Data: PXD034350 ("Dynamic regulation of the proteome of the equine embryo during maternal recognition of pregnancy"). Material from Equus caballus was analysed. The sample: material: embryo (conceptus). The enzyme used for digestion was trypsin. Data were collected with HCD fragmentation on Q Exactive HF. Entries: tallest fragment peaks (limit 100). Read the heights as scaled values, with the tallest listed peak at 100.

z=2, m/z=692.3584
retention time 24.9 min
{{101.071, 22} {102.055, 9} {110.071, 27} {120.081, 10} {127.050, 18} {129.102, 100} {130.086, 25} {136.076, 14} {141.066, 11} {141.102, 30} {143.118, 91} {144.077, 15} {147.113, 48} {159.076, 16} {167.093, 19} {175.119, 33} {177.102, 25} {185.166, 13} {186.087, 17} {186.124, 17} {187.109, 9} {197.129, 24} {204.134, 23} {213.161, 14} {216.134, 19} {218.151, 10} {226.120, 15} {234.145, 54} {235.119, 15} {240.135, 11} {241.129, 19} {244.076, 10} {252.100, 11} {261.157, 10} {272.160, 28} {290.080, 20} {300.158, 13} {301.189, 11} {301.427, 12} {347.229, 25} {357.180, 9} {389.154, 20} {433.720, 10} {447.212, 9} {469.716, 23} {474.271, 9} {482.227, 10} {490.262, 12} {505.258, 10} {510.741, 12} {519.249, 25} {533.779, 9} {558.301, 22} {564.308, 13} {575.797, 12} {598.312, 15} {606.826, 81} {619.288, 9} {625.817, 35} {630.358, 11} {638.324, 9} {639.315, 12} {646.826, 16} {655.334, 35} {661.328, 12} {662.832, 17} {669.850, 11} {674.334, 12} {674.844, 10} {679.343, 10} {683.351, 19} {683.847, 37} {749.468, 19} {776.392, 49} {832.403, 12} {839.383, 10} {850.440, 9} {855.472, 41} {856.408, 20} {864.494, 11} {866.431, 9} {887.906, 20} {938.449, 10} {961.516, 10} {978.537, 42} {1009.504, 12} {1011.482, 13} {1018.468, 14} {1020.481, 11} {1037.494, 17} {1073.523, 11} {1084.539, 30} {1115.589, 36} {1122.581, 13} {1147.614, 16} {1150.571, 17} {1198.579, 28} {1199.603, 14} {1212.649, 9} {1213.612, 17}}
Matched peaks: 147.113 y1 | 234.145 y2 | 347.229 y3 | 749.468 y6 | 864.494 y7 | 978.537 y8 | 1115.589 y9 | 558.301 y9 2+ | 1212.649 y10 | 606.826 y10 2+ | 469.716 b7 2+ | 1037.494 b8 | 519.249 b8 2+ | 1150.571 b9 | 575.797 b9 2+ | 129.102 y1-H2O | 130.086 y1-NH3 | 216.134 y2-H2O | 961.516 y8-NH3 | 598.312 y10-NH3 2+ | 252.100 b2-NH3 | 389.154 b3-NH3 | 510.741 b8-NH3 2+ | 144.077 a1 | 241.129 a2 | 1122.581 a9 | 683.351 parent-H2O 2+ | 683.847 parent-NH3 2+ | 110.071 imm. H | 120.081 imm. F
Sequence: [Carbamidomethyl]-NPHNDRFVLSK (leaning, 80%) / another sequence or form (doubtful, 20%)